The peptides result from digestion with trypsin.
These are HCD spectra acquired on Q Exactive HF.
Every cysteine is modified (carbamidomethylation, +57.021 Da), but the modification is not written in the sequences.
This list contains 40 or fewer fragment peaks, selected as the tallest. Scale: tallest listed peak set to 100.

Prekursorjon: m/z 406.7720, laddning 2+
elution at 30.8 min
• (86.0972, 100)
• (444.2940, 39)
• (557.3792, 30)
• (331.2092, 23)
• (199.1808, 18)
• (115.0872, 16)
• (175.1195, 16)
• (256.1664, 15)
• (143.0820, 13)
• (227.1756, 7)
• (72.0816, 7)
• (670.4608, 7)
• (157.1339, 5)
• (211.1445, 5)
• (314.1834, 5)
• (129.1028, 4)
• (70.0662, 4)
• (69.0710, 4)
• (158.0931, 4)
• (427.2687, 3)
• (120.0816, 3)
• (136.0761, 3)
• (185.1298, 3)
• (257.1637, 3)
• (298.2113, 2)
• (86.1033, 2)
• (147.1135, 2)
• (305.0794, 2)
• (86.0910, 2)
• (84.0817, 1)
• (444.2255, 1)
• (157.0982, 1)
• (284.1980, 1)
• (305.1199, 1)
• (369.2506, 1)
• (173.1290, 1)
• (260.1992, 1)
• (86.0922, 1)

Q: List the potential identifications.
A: AAIILGVR
Estimated probability: 99%
Could also be: -

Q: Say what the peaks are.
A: 72.0816 imm V | 86.0972 imm L/I | 115.0872 a(2)+ | 129.1028 int GV-CO | 143.0820 b(2)+ | 157.0982 int GV | 157.1339 int AI-CO | 158.0931 y(1)-NH3+ | 175.1195 y(1)+ | 185.1298 int AI | 199.1808 int II-CO | 227.1756 int II | 256.1664 b(3)+ | 257.1637 y(2)-NH3+ | 284.1980 int ILG | 298.2113 int AII | 314.1834 y(3)-NH3+ | 331.2092 y(3)+ | 369.2506 b(4)+ | 427.2687 y(4)-NH3+ | 444.2940 y(4)+ | 557.3792 y(5)+ | 670.4608 y(6)+

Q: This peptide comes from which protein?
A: Aromatic-L-amino-acid decarboxylase (SMACR_00940, A0A8S8ZWU6), residues 206 to 213.